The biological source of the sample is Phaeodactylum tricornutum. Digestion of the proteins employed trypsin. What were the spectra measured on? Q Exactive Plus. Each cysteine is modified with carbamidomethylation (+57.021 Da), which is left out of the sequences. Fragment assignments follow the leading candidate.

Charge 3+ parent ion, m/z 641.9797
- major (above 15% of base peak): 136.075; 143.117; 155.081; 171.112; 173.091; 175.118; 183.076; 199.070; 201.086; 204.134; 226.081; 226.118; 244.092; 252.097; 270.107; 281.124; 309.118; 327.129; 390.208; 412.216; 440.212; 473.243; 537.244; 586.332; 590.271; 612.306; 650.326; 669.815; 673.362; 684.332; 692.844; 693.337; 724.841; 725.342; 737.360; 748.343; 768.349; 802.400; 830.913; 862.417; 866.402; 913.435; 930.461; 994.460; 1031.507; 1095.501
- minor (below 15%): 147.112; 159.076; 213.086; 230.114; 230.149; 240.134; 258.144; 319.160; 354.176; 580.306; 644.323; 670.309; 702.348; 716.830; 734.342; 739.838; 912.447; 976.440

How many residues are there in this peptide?
Residue count: 17.

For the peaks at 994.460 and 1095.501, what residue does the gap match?
Delta = 101.041; match: threonine (T) (residue mass 101.048).

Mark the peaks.
175.118  y1 +R
390.208  y3 +NT
537.244  y4 +M[Oxidation]
650.326  y5 +L
737.360  y6 +S
866.402  y7 +E
994.460  y8 +Q
1095.501  y9 +T
612.306  y10^2 +K
669.815  y11^2 +D
862.417  y15^2
201.086  b2 +EA
473.243  y4-CH4SO
586.332  y5-CH4SO
673.362  y6-CH4SO
802.400  y7-CH4SO
930.461  y8-CH4SO
976.440  y8-H2O
1031.507  y9-CH4SO
580.306  y10-CH4SO^2
724.841  y12-H2O^2
725.342  y12-NH3^2
183.076  b2-H2O
270.107  b3-H2O
327.129  b4-H2O
440.212  b5-H2O
912.447  b9-H2O
173.091  a2
143.117  int GI-CO
159.076  int AS
171.112  int GI
230.114  int TQ
230.149  int KT
240.134  int SGI-H2O
244.092  int QD
258.144  int SGI

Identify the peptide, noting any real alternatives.
EASGIQDKTQESLM[Oxidation]NTR, 90%